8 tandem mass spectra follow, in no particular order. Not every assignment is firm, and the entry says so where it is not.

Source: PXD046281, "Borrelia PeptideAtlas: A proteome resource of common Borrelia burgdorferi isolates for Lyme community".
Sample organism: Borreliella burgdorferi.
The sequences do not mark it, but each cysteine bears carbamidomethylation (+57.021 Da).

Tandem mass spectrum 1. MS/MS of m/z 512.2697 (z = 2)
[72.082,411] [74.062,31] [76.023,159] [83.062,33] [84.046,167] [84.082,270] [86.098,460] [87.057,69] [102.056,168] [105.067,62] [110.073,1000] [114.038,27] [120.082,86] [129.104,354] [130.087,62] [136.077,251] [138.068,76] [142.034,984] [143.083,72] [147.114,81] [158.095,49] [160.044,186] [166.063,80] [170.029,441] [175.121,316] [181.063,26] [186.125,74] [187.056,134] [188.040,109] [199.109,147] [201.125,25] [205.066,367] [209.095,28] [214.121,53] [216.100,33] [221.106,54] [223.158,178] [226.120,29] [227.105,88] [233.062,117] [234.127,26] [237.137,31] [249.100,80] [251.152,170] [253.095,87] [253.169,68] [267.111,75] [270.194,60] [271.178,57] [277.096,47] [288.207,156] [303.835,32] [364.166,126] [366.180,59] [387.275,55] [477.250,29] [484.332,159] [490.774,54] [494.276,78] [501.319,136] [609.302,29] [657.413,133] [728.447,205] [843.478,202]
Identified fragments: 72.082 imm V, 86.098 imm L/I, 87.057 imm N, 110.073 imm H, 158.095 y1-NH3, 175.121 y1, 267.111 a2, 270.194 y2-H2O, 271.178 y2-NH3, 277.096 b2-H2O, 288.207 y2, 387.275 y3, 501.319 y4, 657.413 y6, 728.447 y7, 843.478 y8
Proposed peptide: (+42.01)-HDAGVNVIR isolated at M+1
Probability: 99%
Chemical formula: C43H71N15O14
Bonds covered: 7 of 8
Observed mass: 1022.525 Da (M+1 peak)
Stretches of unproven order: G4-V5

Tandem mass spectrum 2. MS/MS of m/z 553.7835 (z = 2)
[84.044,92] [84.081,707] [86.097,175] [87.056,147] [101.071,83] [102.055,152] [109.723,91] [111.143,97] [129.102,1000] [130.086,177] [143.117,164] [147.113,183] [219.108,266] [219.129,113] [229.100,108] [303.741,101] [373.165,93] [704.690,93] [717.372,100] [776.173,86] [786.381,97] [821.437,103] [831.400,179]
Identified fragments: no ion series assigned
Proposed peptide: no peptide assigned
Observed mass: 1105.552 Da

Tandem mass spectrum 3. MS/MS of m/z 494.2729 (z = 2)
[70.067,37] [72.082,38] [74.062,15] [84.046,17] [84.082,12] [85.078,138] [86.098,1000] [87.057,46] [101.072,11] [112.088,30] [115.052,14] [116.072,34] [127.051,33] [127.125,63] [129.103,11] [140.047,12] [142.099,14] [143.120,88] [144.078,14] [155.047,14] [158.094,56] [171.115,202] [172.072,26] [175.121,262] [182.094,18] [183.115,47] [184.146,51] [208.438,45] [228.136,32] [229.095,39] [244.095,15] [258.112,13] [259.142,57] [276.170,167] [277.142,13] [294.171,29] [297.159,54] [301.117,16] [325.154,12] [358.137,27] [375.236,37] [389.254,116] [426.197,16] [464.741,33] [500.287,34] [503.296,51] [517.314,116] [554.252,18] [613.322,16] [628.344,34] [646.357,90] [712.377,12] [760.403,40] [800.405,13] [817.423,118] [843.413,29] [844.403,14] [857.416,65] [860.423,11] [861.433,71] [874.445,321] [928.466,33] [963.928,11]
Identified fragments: no ion series assigned
Proposed peptide: no peptide assigned
Observed mass: 986.531 Da

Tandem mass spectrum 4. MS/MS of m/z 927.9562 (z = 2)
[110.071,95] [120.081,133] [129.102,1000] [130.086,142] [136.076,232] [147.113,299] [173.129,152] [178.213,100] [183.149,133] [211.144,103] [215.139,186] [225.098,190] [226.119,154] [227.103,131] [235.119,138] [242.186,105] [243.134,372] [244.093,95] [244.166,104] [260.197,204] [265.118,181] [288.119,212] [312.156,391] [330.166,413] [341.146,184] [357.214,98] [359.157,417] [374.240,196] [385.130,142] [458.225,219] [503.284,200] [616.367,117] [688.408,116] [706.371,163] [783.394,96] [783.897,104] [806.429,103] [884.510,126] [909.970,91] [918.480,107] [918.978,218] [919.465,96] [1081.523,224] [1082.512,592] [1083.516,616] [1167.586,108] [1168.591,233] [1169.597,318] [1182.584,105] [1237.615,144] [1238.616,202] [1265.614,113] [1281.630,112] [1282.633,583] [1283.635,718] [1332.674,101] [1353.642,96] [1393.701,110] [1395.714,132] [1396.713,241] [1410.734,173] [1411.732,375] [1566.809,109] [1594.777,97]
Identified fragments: no ion series assigned
Proposed peptide: no reliable match
Observed mass: 1853.898 Da

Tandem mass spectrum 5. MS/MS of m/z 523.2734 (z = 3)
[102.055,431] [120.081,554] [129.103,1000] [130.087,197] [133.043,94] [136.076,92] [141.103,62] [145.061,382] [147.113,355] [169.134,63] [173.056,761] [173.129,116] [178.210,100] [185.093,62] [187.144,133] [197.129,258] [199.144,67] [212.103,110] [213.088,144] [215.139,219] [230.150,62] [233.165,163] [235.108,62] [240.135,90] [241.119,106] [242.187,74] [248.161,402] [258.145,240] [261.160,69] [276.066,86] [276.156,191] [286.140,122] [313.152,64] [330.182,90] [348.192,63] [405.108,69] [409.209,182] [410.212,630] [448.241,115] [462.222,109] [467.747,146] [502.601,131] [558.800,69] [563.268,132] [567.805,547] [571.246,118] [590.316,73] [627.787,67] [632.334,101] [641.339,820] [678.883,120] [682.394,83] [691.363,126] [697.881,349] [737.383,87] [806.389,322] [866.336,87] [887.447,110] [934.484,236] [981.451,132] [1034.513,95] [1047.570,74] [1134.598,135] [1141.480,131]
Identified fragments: 102.055 imm E, 120.081 imm F, 129.103 y1-H2O, 130.087 y1-NH3, 147.113 y1, 230.150 y2-H2O, 248.161 y2, 330.182 LFS-H2O internal, 348.192 LFS internal, 448.241 y4, 467.747 y8 2+, 558.800 y10-H2O 2+, 563.268 y5, 567.805 y10 2+, 632.334 b5, 641.339 y11 2+, 691.363 y6, 697.881 y12 2+, 806.389 y7, 934.484 y8, 1047.570 y9, 1134.598 y10
Proposed peptide: (+42.01)-ELFSLKDKDAETK isolated at M+2
Probability: 90%
Chemical formula: C69H112N16O25
Bonds covered: 11 of 12
Observed mass: 1566.798 Da (M+2 peak)
Stretches of unproven order: A10-E11

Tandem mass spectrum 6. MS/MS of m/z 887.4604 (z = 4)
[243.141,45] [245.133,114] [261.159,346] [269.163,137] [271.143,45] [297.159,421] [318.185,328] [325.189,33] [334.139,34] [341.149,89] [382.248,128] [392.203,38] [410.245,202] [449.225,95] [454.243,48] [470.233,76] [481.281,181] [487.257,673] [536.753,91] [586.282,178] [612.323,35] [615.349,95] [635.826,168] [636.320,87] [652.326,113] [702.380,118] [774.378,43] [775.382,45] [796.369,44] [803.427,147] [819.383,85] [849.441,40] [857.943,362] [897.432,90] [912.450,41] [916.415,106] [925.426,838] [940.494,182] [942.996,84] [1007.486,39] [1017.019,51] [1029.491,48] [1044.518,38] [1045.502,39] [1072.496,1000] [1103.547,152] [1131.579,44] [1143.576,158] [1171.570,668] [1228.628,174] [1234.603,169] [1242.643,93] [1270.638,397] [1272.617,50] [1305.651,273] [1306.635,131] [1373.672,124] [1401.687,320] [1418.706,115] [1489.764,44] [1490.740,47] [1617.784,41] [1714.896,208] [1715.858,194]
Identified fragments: no ion series assigned
Proposed peptide: no confident match
Observed mass: 3545.812 Da

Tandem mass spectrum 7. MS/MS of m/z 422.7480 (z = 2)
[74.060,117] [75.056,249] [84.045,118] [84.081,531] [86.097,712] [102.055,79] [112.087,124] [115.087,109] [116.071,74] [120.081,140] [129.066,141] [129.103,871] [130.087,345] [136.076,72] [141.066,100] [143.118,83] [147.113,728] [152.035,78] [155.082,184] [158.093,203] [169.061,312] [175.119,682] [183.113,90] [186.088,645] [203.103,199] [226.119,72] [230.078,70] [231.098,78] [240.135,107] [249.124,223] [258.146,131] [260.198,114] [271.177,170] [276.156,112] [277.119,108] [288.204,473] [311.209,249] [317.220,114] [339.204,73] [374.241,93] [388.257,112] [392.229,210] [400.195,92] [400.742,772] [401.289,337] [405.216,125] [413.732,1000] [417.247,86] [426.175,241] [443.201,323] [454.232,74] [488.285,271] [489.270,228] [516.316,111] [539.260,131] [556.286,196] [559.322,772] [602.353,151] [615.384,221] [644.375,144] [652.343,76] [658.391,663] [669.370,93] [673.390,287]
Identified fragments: 86.097 imm L/I, 112.087 imm R-NH3, 158.093 y1-NH3, 175.119 y1, 271.177 y2-NH3, 288.204 y2, 401.289 y3, 516.316 y4, 615.384 y5
Proposed peptide: DLVN(+0.98)LLR isolated at M+1
Probability: 90%
Chemical formula: C37H66N10O12
Bonds covered: 5 of 6
Observed mass: 843.481 Da (M+1 peak)
Stretches of unproven order: D1-L2

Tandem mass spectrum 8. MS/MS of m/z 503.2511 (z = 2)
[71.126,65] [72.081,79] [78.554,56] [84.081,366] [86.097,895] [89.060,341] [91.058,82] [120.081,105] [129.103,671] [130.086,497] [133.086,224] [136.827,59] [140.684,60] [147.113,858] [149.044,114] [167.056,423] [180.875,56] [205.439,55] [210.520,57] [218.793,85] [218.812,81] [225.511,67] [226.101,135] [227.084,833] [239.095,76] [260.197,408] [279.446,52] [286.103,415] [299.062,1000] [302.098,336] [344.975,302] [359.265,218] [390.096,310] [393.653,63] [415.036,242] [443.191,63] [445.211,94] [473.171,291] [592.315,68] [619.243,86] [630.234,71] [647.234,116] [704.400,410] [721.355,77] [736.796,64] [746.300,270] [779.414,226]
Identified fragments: no ion series assigned
Proposed peptide: none found
Observed mass: 1004.488 Da